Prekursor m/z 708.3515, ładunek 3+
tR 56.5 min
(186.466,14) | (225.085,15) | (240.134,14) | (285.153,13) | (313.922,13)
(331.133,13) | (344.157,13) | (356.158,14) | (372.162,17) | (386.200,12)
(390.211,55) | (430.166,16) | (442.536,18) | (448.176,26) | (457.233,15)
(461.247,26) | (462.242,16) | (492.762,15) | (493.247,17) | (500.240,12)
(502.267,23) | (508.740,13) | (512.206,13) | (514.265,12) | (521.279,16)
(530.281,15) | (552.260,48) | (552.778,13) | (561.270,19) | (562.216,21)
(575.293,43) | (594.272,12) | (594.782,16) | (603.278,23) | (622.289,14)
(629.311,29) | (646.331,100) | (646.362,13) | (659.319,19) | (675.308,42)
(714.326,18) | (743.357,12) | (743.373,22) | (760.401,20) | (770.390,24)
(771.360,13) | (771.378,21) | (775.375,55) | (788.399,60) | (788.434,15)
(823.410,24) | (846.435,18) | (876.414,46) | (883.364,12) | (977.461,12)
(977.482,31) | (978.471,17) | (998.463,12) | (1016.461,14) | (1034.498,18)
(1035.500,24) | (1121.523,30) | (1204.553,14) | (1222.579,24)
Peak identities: b2 at 285.153, y6^2 at 390.211, b5 at 659.319, y14^2 at 846.435, y7-H2O at 876.414, b8 at 1035.500
Candidates:
1. (cam)-VQM(ox)ARYGRPPDSHHSRR - 30%
Precursor neutral mass: 2122.033 Da

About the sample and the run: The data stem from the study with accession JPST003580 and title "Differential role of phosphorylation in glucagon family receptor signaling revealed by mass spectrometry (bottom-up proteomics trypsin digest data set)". Derived from Homo sapiens. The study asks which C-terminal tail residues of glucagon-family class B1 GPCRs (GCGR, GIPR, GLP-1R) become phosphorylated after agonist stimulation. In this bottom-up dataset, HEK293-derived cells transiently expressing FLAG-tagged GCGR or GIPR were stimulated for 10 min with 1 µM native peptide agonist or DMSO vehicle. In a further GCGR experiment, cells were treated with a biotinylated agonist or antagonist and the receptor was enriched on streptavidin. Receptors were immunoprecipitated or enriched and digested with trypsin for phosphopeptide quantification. Sample conditions: strain: FreeStyle 293-F; material: cells; treatment: vehicle (DMSO); time: 10 min. The sample was digested using trypsin.